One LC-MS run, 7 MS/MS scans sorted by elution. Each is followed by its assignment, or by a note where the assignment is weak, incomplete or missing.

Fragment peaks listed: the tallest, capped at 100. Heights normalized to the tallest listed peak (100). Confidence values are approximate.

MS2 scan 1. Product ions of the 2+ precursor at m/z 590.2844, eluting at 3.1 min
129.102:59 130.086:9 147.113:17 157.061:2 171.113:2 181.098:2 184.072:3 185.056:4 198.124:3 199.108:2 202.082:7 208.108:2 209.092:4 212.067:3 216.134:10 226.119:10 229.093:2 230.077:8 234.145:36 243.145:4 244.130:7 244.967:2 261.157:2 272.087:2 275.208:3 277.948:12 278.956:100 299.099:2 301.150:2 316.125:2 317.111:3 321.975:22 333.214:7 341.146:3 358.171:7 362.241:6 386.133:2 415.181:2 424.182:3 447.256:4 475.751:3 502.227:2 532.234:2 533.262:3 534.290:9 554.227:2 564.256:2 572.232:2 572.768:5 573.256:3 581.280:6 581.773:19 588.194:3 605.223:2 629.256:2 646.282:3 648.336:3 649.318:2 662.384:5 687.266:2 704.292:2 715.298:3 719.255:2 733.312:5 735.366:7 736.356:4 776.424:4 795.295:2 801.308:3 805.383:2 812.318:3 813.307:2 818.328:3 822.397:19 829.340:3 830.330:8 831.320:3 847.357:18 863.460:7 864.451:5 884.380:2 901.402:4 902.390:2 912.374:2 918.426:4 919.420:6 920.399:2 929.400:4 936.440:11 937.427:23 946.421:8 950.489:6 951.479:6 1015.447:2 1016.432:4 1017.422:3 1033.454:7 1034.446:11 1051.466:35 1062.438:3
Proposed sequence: KNN(+0.98)SSNSNVSK
Match confidence: 85%
Other possibilities: KN(+0.98)NSSNSNVSK (confidence 10%)
The doubt is over which residue is modified.
Protein's organism: Homo sapiens
Neutral mass: 1178.554 Da
Order not fixed by the main ion series: none
Fragment annotation, taking the likeliest candidate:
y1 147.113
y2 234.145
y3 333.214
y4 447.256
y5 534.290
y6 648.336
y7 735.366
y8 822.397
y9 937.427
y10 1051.466
b2 243.145
b3 358.171
b5 532.234
b6 646.282
b7 733.312
b8 847.357
b8++ 424.182
b9 946.421
b10 1033.454
y1-H2O 129.102
y1-NH3 130.086
y2-H2O 216.134
y9-H2O 919.420
y9-NH3 920.399
y10-NH3 1034.446
b2-NH3 226.119
b3-NH3 341.146
b6-NH3 629.256
b7-H2O 715.298
b8-H2O 829.340
b8-NH3 830.330
b8-H2O++ 415.181
b9-NH3 929.400
b10-H2O 1015.447
b10-NH3 1016.432
a9 918.426
precursor-H2O++ 581.280
precursor-NH3++ 581.773
SN-H2O internal 184.072
SN internal 202.082
NN(+0.98) internal 230.077
NN(+0.98)S-H2O internal 299.099
SNV internal 301.150
NSN internal 316.125
NN(+0.98)S internal 317.111

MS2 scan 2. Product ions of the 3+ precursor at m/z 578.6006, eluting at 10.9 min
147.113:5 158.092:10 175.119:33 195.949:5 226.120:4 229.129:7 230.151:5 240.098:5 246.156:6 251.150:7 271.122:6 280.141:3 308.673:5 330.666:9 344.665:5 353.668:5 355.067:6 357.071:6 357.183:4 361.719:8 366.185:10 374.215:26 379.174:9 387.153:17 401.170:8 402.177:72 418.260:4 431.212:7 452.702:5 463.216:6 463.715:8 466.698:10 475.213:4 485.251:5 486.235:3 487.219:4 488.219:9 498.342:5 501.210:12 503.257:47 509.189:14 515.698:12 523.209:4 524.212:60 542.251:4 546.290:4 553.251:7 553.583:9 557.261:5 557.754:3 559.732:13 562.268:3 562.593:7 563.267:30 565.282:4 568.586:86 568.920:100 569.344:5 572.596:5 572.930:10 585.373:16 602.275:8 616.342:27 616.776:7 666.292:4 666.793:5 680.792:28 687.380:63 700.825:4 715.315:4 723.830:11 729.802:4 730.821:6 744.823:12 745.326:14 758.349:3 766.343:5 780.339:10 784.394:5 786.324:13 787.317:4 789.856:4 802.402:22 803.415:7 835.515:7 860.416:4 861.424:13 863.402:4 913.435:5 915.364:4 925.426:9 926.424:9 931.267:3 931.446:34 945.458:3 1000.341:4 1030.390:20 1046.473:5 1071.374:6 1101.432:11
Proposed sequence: MRS(+27.99)REDEDALEQAR
Match confidence: 85%
Protein's organism: Homo sapiens
Neutral mass: 1732.780 Da
Order not fixed by the main ion series: M1-R2, S3-R4
Fragment annotation:
y1 175.119
y2 246.156
y3 374.215
y4 503.257
y5 616.342
y5++ 308.673
y6 687.380
y7 802.402
y8 931.446
y9 1046.473
y12++ 723.830
b4++ 280.141
b5++ 344.665
b6++ 402.177
b7++ 466.698
b8++ 524.212
b9++ 559.732
b11++ 680.792
b12++ 744.823
b13++ 780.339
y1-NH3 158.092
y2-NH3 229.129
y4-H2O 485.251
y4-NH3 486.235
y7-H2O 784.394
y8-H2O 913.435
y12-NH3++ 715.315
b2-NH3 271.122
b4-NH3 542.251
b6-NH3 786.324
b7-NH3 915.364
b8-NH3 1030.390
b8-NH3++ 515.698
b9-NH3 1101.432
precursor-H2O+++ 572.596
precursor-NH3+++ 572.930
b12++ iso1 745.326

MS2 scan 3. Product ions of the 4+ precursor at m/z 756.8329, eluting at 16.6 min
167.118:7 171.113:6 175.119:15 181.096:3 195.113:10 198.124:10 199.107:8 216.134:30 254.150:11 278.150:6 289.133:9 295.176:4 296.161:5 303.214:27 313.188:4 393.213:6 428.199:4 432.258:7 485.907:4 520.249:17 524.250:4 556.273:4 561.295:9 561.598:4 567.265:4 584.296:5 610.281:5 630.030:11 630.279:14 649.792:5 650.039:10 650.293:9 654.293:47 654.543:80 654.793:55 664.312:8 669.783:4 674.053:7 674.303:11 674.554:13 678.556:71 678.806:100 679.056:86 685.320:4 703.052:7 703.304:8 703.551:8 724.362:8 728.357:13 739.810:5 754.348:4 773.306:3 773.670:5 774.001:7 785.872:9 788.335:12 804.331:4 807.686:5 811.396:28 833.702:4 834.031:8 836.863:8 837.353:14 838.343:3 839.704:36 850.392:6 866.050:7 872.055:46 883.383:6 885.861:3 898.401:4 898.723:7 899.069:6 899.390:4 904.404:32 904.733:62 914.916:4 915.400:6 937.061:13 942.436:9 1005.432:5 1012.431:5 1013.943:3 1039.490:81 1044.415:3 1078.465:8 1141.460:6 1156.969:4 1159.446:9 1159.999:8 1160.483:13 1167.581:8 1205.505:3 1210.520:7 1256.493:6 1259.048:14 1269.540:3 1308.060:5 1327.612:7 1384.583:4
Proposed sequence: SKPPPTYES(+79.97)EEEDKC(+57.02)KPMSYEEKR
Match confidence: 95%
Protein's organism: Homo sapiens
Neutral mass: 3023.302 Da
Order not fixed by the main ion series: S1-K2, T6-E10
Fragment annotation:
y1 175.119
y2 303.214
y3 432.258
y4 561.295
y5 724.362
y6 811.396
y7 942.436
y8 1039.490
y8++ 520.249
y9 1167.581
y9++ 584.296
y10 1327.612
y10++ 664.312
y11++ 728.357
y11+++ 485.907
y12++ 785.872
y12+++ 524.250
y13++ 850.392
y13+++ 567.265
y14++ 914.916
y14+++ 610.281
y22+++ 937.061
y22++++ 703.052
b2 216.134
b3 313.188
b5++ 254.150
y16-H3PO4++ 1013.943
y17-H3PO4++ 1078.465
y18-H3PO4++ 1159.999
y19-H3PO4++ 1210.520
y20-H3PO4++ 1259.048
b2-H2O 198.124
b2-NH3 199.107
b3-H2O 295.176
b3-NH3 296.161
b4-NH3 393.213
b12-H3PO4++ 678.806
PPPTY internal 556.273
PPPTYE internal 685.320
y22++++ iso1 703.304
y22++++ iso2 703.551

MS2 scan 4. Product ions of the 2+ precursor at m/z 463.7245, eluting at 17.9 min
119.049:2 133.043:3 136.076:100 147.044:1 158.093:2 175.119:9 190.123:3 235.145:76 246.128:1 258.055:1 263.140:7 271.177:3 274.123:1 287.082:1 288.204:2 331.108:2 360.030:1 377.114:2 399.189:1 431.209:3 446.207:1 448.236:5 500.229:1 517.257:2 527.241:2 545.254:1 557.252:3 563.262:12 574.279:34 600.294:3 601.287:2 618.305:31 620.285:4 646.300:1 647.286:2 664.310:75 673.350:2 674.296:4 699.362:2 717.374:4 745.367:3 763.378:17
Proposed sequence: YVTS(+27.99)C(+57.02)LR
Match confidence: 90%
Protein's organism: Homo sapiens
Neutral mass: 925.434 Da
Order not fixed by the main ion series: none
Fragment annotation:
y1 175.119
y2 288.204
y3 448.236
y4 563.262
y5 664.310
y6 763.378
b2 263.140
y1-NH3 158.093
y2-NH3 271.177
y3-NH3 431.209
y4-H2O 545.254
y5-H2O 646.300
y5-NH3 647.286
y6-H2O 745.367
a2 235.145
C(+57.02)L-CO internal 246.128
C(+57.02)L internal 274.123
TS(+27.99)C(+57.02) internal 377.114
C(cam) immonium 133.043
Y immonium 136.076

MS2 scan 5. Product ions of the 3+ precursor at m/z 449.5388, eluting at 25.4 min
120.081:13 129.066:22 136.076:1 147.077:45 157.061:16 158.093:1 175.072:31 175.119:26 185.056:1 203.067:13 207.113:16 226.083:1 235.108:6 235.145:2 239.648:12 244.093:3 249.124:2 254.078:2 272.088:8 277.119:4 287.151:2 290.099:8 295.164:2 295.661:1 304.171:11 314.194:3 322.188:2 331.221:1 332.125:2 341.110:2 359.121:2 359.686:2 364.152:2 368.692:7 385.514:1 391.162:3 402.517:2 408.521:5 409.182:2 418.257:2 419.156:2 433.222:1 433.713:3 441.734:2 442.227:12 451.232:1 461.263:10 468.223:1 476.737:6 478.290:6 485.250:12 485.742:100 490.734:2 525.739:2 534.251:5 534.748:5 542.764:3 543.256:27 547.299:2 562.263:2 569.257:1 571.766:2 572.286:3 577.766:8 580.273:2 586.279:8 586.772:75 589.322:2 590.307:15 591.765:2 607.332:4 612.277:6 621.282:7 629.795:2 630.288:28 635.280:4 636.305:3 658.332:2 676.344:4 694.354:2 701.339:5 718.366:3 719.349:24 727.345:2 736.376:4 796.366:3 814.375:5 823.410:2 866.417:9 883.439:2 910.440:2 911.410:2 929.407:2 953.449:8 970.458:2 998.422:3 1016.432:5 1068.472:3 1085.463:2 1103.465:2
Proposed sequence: SSSDSFEQ(+0.98)FRR
Match confidence: 99%
Protein's organism: Homo sapiens
Neutral mass: 1345.595 Da
Order not fixed by the main ion series: none
Fragment annotation:
y1 175.119
y2 331.221
y3 478.290
y3++ 239.648
y4 607.332
y4++ 304.171
y5 736.376
y5++ 368.692
y6 883.439
y6++ 442.227
y7++ 485.742
y8++ 543.256
y9++ 586.772
y10++ 630.288
b2 175.072
y1-NH3 158.093
y2-NH3 314.194
y3-NH3 461.263
y4-H2O 589.322
y4-NH3 590.307
y5-H2O 718.366
y5-NH3 719.349
y5-H2O++ 359.686
y6-NH3 866.417
y6-H2O++ 433.222
y6-NH3++ 433.713
y7-NH3 953.449
y7-H2O++ 476.737
y8-NH3 1068.472
y8-H2O++ 534.251
y8-NH3++ 534.748
y9-H2O++ 577.766
y10-H2O++ 621.282
b2-H2O 157.061
b3-H2O 244.093
b4-H2O 359.121
a2 147.077
SD-H2O internal 185.056
SD internal 203.067
SF-CO internal 207.113
SF internal 235.108
FE-CO internal 249.124
SSD-H2O internal 272.088
FE internal 277.119
SSD internal 290.099
SFE internal 364.152
EQ(+0.98)FR internal 562.263
F immonium 120.081

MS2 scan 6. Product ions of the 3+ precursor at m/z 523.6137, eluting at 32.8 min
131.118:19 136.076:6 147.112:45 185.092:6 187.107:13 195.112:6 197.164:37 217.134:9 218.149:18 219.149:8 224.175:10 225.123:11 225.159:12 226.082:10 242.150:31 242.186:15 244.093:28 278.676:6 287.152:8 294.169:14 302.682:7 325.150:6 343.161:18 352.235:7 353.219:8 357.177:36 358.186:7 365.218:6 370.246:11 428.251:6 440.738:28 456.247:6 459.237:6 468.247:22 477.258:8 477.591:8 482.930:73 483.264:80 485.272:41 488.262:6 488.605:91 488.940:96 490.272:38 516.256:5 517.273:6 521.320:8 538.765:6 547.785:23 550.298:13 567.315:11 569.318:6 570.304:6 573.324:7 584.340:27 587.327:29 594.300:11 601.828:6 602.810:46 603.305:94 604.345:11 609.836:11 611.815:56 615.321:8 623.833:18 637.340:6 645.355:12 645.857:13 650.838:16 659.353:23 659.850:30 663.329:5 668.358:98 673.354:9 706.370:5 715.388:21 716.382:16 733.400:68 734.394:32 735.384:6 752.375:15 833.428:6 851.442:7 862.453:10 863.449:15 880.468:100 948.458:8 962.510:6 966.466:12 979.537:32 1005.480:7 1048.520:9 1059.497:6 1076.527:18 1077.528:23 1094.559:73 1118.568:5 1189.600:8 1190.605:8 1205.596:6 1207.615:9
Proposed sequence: KLQDVFE(+57.02)MRFAK
Match confidence: 40%
Other possibilities: KLQDVFEM(+57.02)RFAK (confidence 30%)
The doubt is over which residue is modified.
Neutral mass: 1567.819 Da
Fragment annotation, taking the likeliest candidate:
y1 147.112
y2 218.149
y3 365.218
y4 521.320
b2 242.186
b3 370.246
b4 485.272
b5 584.340
b7++ 459.237
b8 1048.520
b9++ 602.810
b2-H2O 224.175
b2-NH3 225.159
b3-H2O 352.235
b3-NH3 353.219
b4-NH3 468.247
b5-NH3 567.315
b9-NH3++ 594.300

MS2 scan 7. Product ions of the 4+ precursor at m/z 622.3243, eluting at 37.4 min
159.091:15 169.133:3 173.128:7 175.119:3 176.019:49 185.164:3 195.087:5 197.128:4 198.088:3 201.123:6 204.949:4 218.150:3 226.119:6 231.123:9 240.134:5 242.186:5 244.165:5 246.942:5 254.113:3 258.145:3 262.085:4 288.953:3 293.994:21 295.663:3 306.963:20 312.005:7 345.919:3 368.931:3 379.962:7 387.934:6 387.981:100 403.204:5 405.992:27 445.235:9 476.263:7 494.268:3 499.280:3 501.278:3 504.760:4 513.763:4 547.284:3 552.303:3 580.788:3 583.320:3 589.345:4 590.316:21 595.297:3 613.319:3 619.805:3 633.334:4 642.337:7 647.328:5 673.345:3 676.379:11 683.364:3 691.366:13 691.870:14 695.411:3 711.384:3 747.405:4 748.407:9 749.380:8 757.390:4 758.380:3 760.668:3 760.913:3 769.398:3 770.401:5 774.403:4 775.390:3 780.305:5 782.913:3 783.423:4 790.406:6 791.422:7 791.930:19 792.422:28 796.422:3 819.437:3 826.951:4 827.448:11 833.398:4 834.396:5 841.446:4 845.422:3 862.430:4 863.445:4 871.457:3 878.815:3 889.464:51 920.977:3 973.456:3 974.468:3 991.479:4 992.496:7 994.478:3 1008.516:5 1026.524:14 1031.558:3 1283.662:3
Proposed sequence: IKNM(+15.99)GSWASLVQ(+0.98)KHPTTPSSTAK
Match confidence: 95%
Protein's organism: Homo sapiens
Neutral mass: 2485.268 Da
Order not fixed by the main ion series: I1-K2, N3-M4, G5-S6, Q12-K13, P18-T21, A22-K23
Fragment annotation:
y2 218.150
y6 590.316
y6++ 295.663
y7 691.366
y8 792.422
y9 889.464
y9++ 445.235
y10 1026.524
y10++ 513.763
y12 1283.662
y12++ 642.337
y13++ 691.870
y14++ 748.407
y14+++ 499.280
y15++ 791.930
y16++ 827.448
y19++ 992.496
b2 242.186
b6 647.328
b7 833.398
b9 991.479
y2-NH3 201.123
y7-H2O 673.345
y8-H2O 774.403
y8-NH3 775.390
y9-H2O 871.457
y10-H2O 1008.516
y10-H2O++ 504.760
y12-H2O++ 633.334
y13-NH3++ 683.364
y15-H2O++ 782.913
y15-NH3++ 783.423
b6-CH4SO 583.320
b7-CH4SO 769.398
b9-H2O 973.456
b14-H2O++ 790.406
W immonium 159.091

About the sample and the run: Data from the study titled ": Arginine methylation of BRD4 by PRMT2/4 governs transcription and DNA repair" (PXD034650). The sample under study is from Homo sapiens. Experimental condition: strain: HEK293T; material: Myc-BRD4 immunoprecipitate gel band; genotype: overexpression of Myc-BRD4. Digestion of the proteins employed trypsin. Which instrument and fragmentation? Orbitrap Fusion Lumos and HCD.